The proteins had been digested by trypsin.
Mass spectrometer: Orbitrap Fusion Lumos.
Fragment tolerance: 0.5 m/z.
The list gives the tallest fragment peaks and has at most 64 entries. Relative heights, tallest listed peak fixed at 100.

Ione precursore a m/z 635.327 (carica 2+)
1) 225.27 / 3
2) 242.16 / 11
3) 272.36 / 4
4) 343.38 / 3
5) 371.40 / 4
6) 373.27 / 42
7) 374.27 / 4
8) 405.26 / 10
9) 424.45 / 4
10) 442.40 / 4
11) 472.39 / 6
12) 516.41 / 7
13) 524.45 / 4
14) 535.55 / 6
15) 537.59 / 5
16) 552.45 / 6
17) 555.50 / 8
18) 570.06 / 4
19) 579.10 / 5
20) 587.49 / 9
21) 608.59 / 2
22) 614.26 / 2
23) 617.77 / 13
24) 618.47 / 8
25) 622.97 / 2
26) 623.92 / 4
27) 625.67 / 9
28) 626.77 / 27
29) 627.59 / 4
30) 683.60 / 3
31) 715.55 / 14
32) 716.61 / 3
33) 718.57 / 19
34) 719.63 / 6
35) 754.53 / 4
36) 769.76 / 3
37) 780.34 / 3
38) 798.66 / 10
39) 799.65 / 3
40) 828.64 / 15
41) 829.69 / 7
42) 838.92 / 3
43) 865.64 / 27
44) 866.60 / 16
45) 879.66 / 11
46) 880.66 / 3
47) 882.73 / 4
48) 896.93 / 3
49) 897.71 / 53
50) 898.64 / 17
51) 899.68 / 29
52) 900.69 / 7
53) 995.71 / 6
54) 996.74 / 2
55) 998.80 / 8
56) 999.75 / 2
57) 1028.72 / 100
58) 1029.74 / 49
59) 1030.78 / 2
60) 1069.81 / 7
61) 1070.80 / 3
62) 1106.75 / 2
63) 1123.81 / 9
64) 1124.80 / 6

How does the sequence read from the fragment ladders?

Precursor neutral mass is 1268.639 Da (m/z 635.327, charge state 2+).

We read the y series from the C-terminus, starting from water plus a proton (19.018):
y ion 516.41: +497.39 = a gap, left open
y ion 718.57: +202.16 = tentatively A + M, or C + V, or D + S, or T + T, order unknown
y ion 865.64: +147.07 = F
y ion 1028.72: +163.08 = Y
Whole peptide (MH+) minus the last y ion: 240.93 = tentatively K/Q + L/I, order unknown

Take a proton (1.007) as the start and read the b series from the N-terminus:
b2 242.16: +241.15 = tentatively K/Q + L/I, order unknown
b3 405.26: +163.10 = Y
b4 552.45: +147.19 = F
b6 754.53: +202.08 = tentatively A + M, or C + V, or D + S, or T + T, order unknown
b7 882.73: +128.20 = K/Q
b8 995.71: +112.98 = L/I
b9 1123.81: +128.10 = K/Q
Last b ion to whole peptide (MH+, less water): 127.83 = K/Q

So far the sequence reads [241.15 Da]YF[202.08 Da](K/Q)L(K/Q)(K/Q), with masses in place of the unread parts. I and L are not distinguished.

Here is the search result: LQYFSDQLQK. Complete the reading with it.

LQ accounts for the 241.15 gap (calc. 241.143).
SD accounts for the 202.08 gap (calc. 202.059).
Calculated mass 1268.640 Da; observed 1268.639 Da.

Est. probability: 0.99
Assigned peaks: 225.27 b2-NH3, 242.16 b2, 371.40 y3-NH3, 405.26 b3, 516.41 y4, 524.45 a4, 535.55 b4-NH3, 552.45 b4, 626.77 precursor-H2O(2+), 718.57 y6, 719.63 y6 isotope, 754.53 b6, 865.64 y7, 866.60 y7 isotope, 882.73 b7, 995.71 b8, 996.74 b8 isotope, 1028.72 y8, 1029.74 y8 isotope, 1106.75 b9-NH3, 1123.81 b9, 1124.80 b9 isotope